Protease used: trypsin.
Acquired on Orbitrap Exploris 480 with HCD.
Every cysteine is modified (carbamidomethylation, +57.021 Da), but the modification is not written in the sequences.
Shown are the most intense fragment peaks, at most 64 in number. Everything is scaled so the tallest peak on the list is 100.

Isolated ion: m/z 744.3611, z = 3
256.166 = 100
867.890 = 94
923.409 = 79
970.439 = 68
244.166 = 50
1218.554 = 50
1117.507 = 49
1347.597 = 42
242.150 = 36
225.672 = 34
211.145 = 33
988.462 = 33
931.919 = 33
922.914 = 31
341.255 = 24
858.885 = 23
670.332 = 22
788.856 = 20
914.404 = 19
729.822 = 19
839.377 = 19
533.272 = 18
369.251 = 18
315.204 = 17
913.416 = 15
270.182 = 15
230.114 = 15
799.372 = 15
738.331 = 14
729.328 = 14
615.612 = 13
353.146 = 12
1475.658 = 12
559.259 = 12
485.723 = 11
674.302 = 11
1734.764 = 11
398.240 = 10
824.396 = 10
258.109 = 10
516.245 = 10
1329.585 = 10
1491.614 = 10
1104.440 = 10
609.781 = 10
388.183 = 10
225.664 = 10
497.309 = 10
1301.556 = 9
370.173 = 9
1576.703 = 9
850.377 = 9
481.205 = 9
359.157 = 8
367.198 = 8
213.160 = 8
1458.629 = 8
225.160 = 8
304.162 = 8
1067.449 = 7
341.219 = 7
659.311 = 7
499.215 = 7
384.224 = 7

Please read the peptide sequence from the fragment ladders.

Neutral mass 2230.061 Da (precursor m/z 744.3611, 3+).

y ladder (C-terminus first), start = water + proton (19.018):
y2 244.166: +225.148 = a gap, perhaps K + P
y3 315.204: +71.038 = A
y 533.272: +218.068 = a gap, perhaps A + M(+15.99), or M + S
y 670.332: +137.060 = H
y 799.372: +129.040 = E
y 913.416: +114.044 = N
y 970.439: +57.023 = G
y 1117.507: +147.068 = F
y 1218.554: +101.047 = T
y 1347.597: +129.043 = E
y 1475.658: +128.061 = Q
y 1576.703: +101.045 = T
y 1734.764: +158.061 = a gap, perhaps A + S, or G + T
Delta mass, final y ion to intact peptide (MH+): 496.30 = an open gap

Stepping through the b ions from the N-terminus, beginning from a proton (1.007):
b 256.166: +255.159 = a gap, perhaps R + V
b 369.251: +113.085 = L/I
b 497.309: +128.058 = Q

Putting the steps together: <gap 255.159>LQ<gap 158.061>TQETFGNEH<gap 218.068>A<gap 225.148>. This is not a full sequence. Mass does not tell L from I, so L stands for either.

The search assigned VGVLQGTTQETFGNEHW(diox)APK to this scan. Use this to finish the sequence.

255.159 Da is VGV, whose residues add up to 255.158.
158.061 Da is GT, whose residues add up to 158.069.
218.068 Da is W(diox), whose residues add up to 218.069.
225.148 Da is PK, whose residues add up to 225.148.
Calculated mass 2230.065 Da; observed 2230.061 Da.

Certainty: 90%
Marked peaks:
| m/z | ion |
|---|---|
| 213.160 | int VL |
| 230.114 | int TQ |
| 242.150 | int LQ |
| 244.166 | y2 |
| 256.166 | b3 |
| 258.109 | int QE |
| 270.182 | int GVL |
| 315.204 | y3 |
| 341.219 | int VLQ |
| 341.255 | a4 |
| 359.157 | int TQE |
| 369.251 | b4 |
| 388.183 | int QGTT |
| 398.240 | int GVLQ |
| 485.723 | y8++ |
| 497.309 | b5 |
| 516.245 | y4-NH3 |
| 533.272 | y4 |
| 559.259 | y9++ |
| 609.781 | y10++ |
| 659.311 | y17+++ |
| 670.332 | y5 |
| 674.302 | y11++ |
| 729.328 | y12-H2O++ |
| 729.822 | y12-NH3++ |
| 738.331 | y12++ |
| 788.856 | y13++ |
| 799.372 | y6 |
| 839.377 | y14++ |
| 858.885 | y15-H2O++ |
| 867.890 | y15++ |
| 913.416 | y7 |
| 922.914 | y16-H2O++ |
| 923.409 | y16-NH3++ |
| 931.919 | y16++ |
| 970.439 | y8 |
| 988.462 | y17++ |
| 1117.507 | y9 |
| 1218.554 | y10 |
| 1329.585 | y11-H2O |
| 1347.597 | y11 |
| 1458.629 | y12-NH3 |
| 1475.658 | y12 |
| 1576.703 | y13 |
| 1734.764 | y15 |